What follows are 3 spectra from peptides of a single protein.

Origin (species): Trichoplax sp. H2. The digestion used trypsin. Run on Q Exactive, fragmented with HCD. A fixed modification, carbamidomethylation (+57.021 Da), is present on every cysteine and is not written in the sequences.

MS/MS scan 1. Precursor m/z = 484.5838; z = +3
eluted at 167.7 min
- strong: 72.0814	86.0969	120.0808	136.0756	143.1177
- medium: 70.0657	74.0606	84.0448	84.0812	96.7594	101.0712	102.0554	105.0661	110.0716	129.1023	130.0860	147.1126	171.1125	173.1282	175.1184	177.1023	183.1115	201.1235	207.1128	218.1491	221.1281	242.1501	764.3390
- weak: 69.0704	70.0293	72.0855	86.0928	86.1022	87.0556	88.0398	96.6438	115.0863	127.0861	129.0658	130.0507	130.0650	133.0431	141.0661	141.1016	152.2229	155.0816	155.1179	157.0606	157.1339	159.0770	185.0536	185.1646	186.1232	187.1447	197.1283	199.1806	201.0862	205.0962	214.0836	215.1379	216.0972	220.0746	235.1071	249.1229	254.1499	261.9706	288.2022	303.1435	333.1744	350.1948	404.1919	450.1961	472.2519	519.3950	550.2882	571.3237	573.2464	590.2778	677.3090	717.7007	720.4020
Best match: GLAVTFVSSQEDAK (99%)
Assignments:
immonium V	72.0814
y(1)^2+	74.0606
immonium E-H2O	84.0448
immonium K-NH3	84.0812
immonium L/I	86.0969
immonium D	88.0398
immonium Q	101.0712
immonium E	102.0554
immonium F	120.0808
y(1)-H2O	129.1023
y(1)-NH3	130.0860
a(2)	143.1177
y(1)	147.1126
b(2)	171.1125
y(2)-NH3	201.1235
int SQ	216.0972
y(2)	218.1491
int TF-CO	221.1281
b(3)	242.1501
int TF	249.1229
y(3)	333.1744
b(6)-H2O	571.3237
y(5)-NH3	573.2464
y(5)	590.2778
y(6)	677.3090
y(7)	764.3390

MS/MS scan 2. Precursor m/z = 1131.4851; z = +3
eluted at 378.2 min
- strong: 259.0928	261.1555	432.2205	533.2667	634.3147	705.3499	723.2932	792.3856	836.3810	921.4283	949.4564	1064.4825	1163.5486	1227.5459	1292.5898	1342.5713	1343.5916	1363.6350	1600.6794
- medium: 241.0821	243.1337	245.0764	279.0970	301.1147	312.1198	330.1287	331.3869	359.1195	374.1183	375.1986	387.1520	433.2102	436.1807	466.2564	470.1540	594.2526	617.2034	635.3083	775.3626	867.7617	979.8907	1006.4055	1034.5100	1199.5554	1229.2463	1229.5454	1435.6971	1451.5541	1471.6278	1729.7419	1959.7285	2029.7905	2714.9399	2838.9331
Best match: [+42.0106]-AEVDHELLDYDEEENDAAEELESATTGNNK (99%)
Assignments:
int EE-H2O	241.0821
int EL	243.1337
int DE	245.0764
int EE	259.0928
y(2)	261.1555
int DY	279.0970
int NDA	301.1147
int AEE-H2O	312.1198
int AEE	330.1287
int END	359.1195
int DEE	374.1183
y(3)	375.1986
int DAAE	387.1520
y(4)	432.2205
y(5)	533.2667
b(5)	594.2526
y(6)	634.3147
y(7)	705.3499
b(6)	723.2932
y(15)^2+	775.3626
y(8)	792.3856
b(7)	836.3810
y(9)	921.4283
b(8)	949.4564
b(16)^2+	979.8907
b(17)-H2O^2+	1006.4055
y(10)	1034.5100
b(9)	1064.4825
y(11)	1163.5486
a(10)	1199.5554
b(10)	1227.5459
y(12)	1292.5898
b(11)	1342.5713
y(13)	1363.6350
b(12)	1471.6278
b(13)	1600.6794
b(17)	2029.7905

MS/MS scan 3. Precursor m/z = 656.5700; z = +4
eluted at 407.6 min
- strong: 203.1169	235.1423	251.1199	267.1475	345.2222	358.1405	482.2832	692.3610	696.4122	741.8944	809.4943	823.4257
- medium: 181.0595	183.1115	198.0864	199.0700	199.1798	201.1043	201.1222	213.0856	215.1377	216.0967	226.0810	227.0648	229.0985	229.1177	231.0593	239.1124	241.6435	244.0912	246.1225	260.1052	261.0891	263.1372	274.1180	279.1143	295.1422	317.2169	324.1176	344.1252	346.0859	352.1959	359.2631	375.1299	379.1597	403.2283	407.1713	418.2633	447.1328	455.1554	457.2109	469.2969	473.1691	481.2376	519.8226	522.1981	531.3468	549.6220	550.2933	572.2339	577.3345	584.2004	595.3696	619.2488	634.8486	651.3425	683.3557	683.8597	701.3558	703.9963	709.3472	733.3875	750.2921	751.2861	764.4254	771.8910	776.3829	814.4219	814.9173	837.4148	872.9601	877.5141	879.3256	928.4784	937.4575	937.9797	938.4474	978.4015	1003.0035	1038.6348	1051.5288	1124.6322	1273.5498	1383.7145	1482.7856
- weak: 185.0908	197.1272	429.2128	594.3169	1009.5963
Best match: FMQDPMEVYVDDDTKLTLHGLR (99%)
Assignments:
int DP-CO	185.0908
int LT-H2O	197.1272
int PM-CO	201.1043
int EV-CO	201.1222
int DP	213.0856
int LT	215.1377
int QD-CO	216.0967
int PM	229.0985
int EV	229.1177
int DD	231.0593
int VY-CO	235.1423
y(4)^2+	241.6435
int QD	244.0912
a(2)	251.1199
int MQ	260.1052
int ME	261.0891
int VY	263.1372
b(2)	279.1143
int DPM	344.1252
y(3)	345.2222
int DDD	346.0859
int TLH	352.1959
int PME	358.1405
int MQD	375.1299
b(3)	407.1713
int DDDT	447.1328
int PMEV	457.2109
y(8)^2+	469.2969
int DPME	473.1691
y(4)	482.2832
y(9)^2+	519.8226
b(4)	522.1981
y(10)^2+	577.3345
y(5)	595.3696
b(5)	619.2488
y(11)^2+	634.8486
y(12)-H2O^2+	683.3557
y(12)-H2O^2+ 13C	683.8597
y(12)^2+	692.3610
y(6)	696.4122
y(18)^3+	701.3558
y(13)-NH3^2+	733.3875
y(13)^2+	741.8944
b(6)	750.2921
y(7)	809.4943
y(14)-H2O^2+	814.4219
y(14)-NH3^2+	814.9173
y(14)^2+	823.4257
y(15)^2+	872.9601
b(7)	879.3256
y(16)-H2O^2+	928.4784
b(8)	978.4015
y(17)^2+	1003.0035
y(9)	1038.6348
y(18)^2+	1051.5288
y(12)	1383.7145
y(13)	1482.7856

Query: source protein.
RNA helicase (TRIADDRAFT_63649, B3RP53, Trichoplax adhaerens).

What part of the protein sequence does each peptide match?
AEVDHELLDYDEEENDAAEELESATTGNNK (2-31), FMQDPMEVYVDDDTKLTLHGLR (240-261), GLAVTFVSSQEDAK (383-396).

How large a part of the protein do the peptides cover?
66 of 425 residues; coverage 16%.